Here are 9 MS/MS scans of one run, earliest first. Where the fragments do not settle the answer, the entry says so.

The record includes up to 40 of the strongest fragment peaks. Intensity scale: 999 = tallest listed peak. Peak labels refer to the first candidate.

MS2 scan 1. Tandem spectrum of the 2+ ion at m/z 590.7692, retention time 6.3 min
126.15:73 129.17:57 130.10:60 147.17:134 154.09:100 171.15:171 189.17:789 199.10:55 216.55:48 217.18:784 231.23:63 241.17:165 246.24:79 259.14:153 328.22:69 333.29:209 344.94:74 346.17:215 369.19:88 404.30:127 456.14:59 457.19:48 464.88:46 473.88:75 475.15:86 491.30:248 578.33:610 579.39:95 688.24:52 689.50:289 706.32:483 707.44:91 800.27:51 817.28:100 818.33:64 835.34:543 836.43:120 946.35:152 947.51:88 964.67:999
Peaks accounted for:
| m/z | ion |
|---|---|
| 964.67 | y8 |
| 189.17 | a2 |
| 217.18 | b2 |
| 706.32 | b6 |
| 346.17 | b3-H2O |
| 333.29 | y2 |
| 147.17 | y1 |
| 404.30 | y3 |
| 707.44 | b6 isotope |
| 475.15 | y4 |
| 130.10 | y1-NH3 |
| 129.17 | y1-H2O |
| 199.10 | b2-H2O |
| 688.24 | b6-H2O |
Ranking:
1. SEM(+15.99)NVQ(+0.98)AAWK 50%
2. SEM(+15.99)N(+0.98)VQAAWK 45%
Positional isomers that this scan does not fully resolve.

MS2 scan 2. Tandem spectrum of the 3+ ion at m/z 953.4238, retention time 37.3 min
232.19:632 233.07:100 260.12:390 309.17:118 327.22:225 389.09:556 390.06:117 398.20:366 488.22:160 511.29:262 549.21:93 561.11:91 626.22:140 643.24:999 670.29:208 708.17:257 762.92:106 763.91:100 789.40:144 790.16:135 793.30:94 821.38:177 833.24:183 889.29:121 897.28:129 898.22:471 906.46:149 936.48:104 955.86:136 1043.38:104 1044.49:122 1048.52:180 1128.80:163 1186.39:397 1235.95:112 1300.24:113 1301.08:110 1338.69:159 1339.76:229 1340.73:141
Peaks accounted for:
| m/z | ion |
|---|---|
| 232.19 | a2 |
| 389.09 | b3 |
| 260.12 | b2 |
| 670.29 | y12²⁺ |
| 488.22 | b4 |
| 1338.69 | y12 |
| 906.46 | y8 |
| 897.28 | y17²⁺ |
| 390.06 | b3 isotope |
| 762.92 | y14²⁺ |
| 1043.38 | y9 |
| 549.21 | y5 |
Ranking:
1. C(+57.02)VEVDC(+57.02)WDGPDGEPVVHHGYTLTSK isolated at M+1 90%
Chemical formula: C123H181N33O42S2

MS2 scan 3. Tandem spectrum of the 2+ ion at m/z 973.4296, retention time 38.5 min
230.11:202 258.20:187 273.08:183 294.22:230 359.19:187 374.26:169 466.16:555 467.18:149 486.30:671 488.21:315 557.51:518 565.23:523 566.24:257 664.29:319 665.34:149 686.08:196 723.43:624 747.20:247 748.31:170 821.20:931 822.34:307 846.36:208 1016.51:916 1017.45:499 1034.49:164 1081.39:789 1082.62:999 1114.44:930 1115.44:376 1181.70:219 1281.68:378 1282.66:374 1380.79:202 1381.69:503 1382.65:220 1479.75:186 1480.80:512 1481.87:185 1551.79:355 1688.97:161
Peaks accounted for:
| m/z | ion |
|---|---|
| 821.20 | y7 |
| 1114.44 | y10 |
| 1016.51 | y10-H3PO4 |
| 486.30 | y4 |
| 723.43 | y7-H3PO4 |
| 1017.45 | y9 |
| 1115.44 | y10 isotope |
| 488.21 | b4 |
| 822.34 | y7 isotope |
| 230.11 | b2 |
| 686.08 | b6-H2O |
| 359.19 | b3 |
Ranking:
1. DNEESEQPPVPGT(+79.97)PTLR 90%
2. DNEESEQPPVPGTPT(+79.97)LR 10%
Positional isomers that this scan does not fully resolve.
Chemical formula: C78H125N22O34P

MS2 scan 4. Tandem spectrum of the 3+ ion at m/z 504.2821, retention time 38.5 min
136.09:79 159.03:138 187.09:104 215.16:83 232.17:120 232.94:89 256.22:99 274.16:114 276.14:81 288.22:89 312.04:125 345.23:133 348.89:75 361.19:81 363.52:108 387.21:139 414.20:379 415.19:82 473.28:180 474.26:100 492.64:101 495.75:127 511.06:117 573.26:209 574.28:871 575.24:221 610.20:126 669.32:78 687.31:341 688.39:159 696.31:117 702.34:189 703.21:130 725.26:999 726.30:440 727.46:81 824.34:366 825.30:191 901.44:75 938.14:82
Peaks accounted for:
| m/z | ion |
|---|---|
| 725.26 | b6 |
| 574.28 | y5 |
| 726.30 | b6 isotope |
| 414.20 | b3 |
| 824.34 | b7 |
| 687.31 | y6 |
| 575.24 | y5 isotope |
| 825.30 | b7 isotope |
| 473.28 | y4 |
| 688.39 | y6 isotope |
| 345.23 | y3 |
| 610.20 | b5 |
| 232.17 | y2 |
| 511.06 | b4 or b9-H2O²⁺ |
| 363.52 | b6²⁺ |
| 256.22 | b4²⁺ |
| 415.19 | b3 isotope |
| 901.44 | y8 |
Ranking:
1. (+57.02)-REAPVDVLTQIGR 65%
2. something unlisted 35%

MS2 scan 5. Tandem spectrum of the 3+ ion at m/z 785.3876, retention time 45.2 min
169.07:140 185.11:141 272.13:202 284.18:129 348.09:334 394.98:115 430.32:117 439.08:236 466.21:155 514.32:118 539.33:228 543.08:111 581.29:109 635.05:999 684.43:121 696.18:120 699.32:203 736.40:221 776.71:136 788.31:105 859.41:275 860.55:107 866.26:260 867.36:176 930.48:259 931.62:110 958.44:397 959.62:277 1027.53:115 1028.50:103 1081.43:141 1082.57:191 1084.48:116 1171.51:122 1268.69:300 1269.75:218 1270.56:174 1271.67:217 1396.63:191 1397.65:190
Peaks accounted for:
| m/z | ion |
|---|---|
| 958.44 | b8 or y18²⁺ |
| 859.41 | b7 |
| 866.26 | y8 |
| 930.48 | a8 |
| 439.08 | b3 |
| 699.32 | y13²⁺ |
| 1396.63 | y13 |
| 1397.65 | y13 isotope |
| 867.36 | y8 isotope |
| 466.21 | y4 |
| 1081.43 | y10 |
| 696.18 | y6 |
| 430.32 | b7²⁺ |
| 1027.53 | a9 |
| 394.98 | b6²⁺ |
| 581.29 | y5 |
| 860.55 | b7 isotope |
| 788.31 | b6 |
Ranking:
1. (+57.02)-QRPYSVAVPAFSQGLDDYGAR 35%
2. something unlisted 65%

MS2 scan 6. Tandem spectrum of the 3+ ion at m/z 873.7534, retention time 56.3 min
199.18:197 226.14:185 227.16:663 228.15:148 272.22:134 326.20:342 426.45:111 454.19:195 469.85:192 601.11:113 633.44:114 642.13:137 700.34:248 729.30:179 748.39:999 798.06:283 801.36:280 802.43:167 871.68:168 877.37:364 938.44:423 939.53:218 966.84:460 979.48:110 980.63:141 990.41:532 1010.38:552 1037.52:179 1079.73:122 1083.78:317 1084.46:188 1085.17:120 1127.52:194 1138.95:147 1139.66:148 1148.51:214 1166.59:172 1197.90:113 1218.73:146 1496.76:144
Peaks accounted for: none
Ranking: no reliable match

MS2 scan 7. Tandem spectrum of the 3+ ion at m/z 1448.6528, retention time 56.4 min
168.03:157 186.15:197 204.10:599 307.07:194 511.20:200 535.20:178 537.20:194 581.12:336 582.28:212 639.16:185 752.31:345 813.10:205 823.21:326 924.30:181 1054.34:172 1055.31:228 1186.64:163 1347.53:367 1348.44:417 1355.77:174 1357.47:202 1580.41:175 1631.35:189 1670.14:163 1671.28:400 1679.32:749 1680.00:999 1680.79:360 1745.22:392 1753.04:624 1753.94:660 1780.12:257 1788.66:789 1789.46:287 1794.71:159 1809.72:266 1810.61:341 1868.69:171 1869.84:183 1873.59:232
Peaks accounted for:
| m/z | ion |
|---|---|
| 1788.66 | y32²⁺ |
| 1679.32 | y30²⁺ |
| 1753.04 | y31²⁺ |
| 752.31 | b8-NH3 |
| 581.12 | b6-H2O |
| 1809.72 | y16 |
| 1873.59 | y34²⁺ |
| 813.10 | y6 |
| 511.20 | b5-NH3 |
| 307.07 | y2 |
| 639.16 | b7-NH3 |
| 924.30 | y7-NH3 |
| 535.20 | y4 |
| 1580.41 | y28²⁺ |
| 1355.77 | y11 |
| 1054.34 | y8 |
| 1186.64 | y32-H2O³⁺ |
| 1670.14 | y30-H2O²⁺ |
Ranking:
1. ENGLNAGLAFPTGC(+57.02)SLNN(+0.98)C(+57.02)AAHYTPNAGDTTVLQYDDIC(+57.02)K 20%
2. ENGLNAGLAFPTGC(+57.02)SLN(+0.98)NC(+57.02)AAHYTPNAGDTTVLQYDDIC(+57.02)K 20%
3. ENGLNAGLAFPTGC(+57.02)SLNNC(+57.02)AAHYTPNAGDTTVLQYDDIC(+57.02)K isolated at M+1 20%
4. ENGLNAGLAFPTGC(+57.02)SLNNC(+57.02)AAHYTPN(+0.98)AGDTTVLQYDDIC(+57.02)K 20%
5. something unlisted 20%

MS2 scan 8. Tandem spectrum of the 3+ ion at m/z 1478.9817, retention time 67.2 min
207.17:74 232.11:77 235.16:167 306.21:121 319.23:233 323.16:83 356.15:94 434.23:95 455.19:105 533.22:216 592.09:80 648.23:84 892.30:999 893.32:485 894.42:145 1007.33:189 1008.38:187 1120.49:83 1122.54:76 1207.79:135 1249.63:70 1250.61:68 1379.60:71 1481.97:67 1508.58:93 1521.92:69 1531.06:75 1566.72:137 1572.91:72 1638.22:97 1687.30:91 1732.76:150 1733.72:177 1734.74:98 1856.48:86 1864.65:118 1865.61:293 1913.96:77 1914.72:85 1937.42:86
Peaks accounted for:
| m/z | ion |
|---|---|
| 892.30 | y8 |
| 893.32 | y8 isotope |
| 319.23 | y3 |
| 533.22 | y5 |
| 1007.33 | y9 |
| 1733.72 | y15 isotope |
| 235.16 | b2 |
| 1732.76 | y15 |
| 306.21 | b3 |
| 1864.65 | y33-H3PO4²⁺ or y32²⁺ |
| 434.23 | y4 |
| 648.23 | y6 |
| 1120.49 | y10 |
| 592.09 | b6-H2O |
| 232.11 | y2 |
| 1122.54 | y20-H3PO4²⁺ |
| 207.17 | a2 |
| 1249.63 | y11 |
| 1521.92 | y26-NH3²⁺ |
| 1250.61 | y11 isotope |
Ranking:
1. YAAC(+57.02)GSPEEVLQAEQEFLANAKES(+79.97)PQEEEIDPFDVDSGR 60%
2. YAAC(+57.02)GS(+79.97)PEEVLQAEQEFLANAKESPQEEEIDPFDVDSGR 15%
3. something unlisted 25%
Positional isomers that this scan does not fully resolve.

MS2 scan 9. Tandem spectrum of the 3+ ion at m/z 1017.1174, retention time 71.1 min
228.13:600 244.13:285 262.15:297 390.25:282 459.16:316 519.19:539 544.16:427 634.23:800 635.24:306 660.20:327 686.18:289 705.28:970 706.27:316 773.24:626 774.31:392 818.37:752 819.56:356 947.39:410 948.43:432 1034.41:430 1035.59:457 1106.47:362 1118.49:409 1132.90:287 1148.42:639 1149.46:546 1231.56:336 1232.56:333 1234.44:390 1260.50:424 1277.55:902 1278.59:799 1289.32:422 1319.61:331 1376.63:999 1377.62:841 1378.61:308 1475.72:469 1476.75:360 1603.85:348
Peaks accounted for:
| m/z | ion |
|---|---|
| 1376.63 | y12 |
| 705.28 | y6 |
| 1277.55 | y11 |
| 1377.62 | y12 isotope |
| 634.23 | y5 |
| 1278.59 | y11 isotope |
| 818.37 | y7 |
| 1148.42 | y10 |
| 1149.46 | y10 isotope |
| 519.19 | y4 |
| 1475.72 | y13 |
| 1034.41 | y9 |
| 947.39 | y8 |
| 1234.44 | b10 |
| 1476.75 | y13 isotope |
| 819.56 | y7 isotope |
| 1603.85 | y14 |
| 706.27 | y6 isotope |
| 635.24 | y5 isotope |
| 262.15 | y2 |
| 244.13 | y2-H2O |
| 390.25 | y3 |
Ranking:
1. STSYQELS(+79.97)EELVQVVENSELADEQDK 30%
2. S(+79.97)TSYQELSEELVQVVENSELADEQDK 25%
3. STS(+79.97)YQELSEELVQVVENSELADEQDK 20%
4. STSY(+79.97)QELSEELVQVVENSELADEQDK 10%
Positional isomers that this scan does not fully resolve.

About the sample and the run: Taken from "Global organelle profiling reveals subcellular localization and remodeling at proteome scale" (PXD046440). Organisms in this study: Homo sapiens and Human coronavirus OC43. Conditions of this sample: strain: HEK293; material: cells. The proteins underwent trypsin digestion. Recorded with HCD fragmentation (instrument: Orbitrap Fusion Lumos). MS2 resolution: low (0.5 m/z tolerance).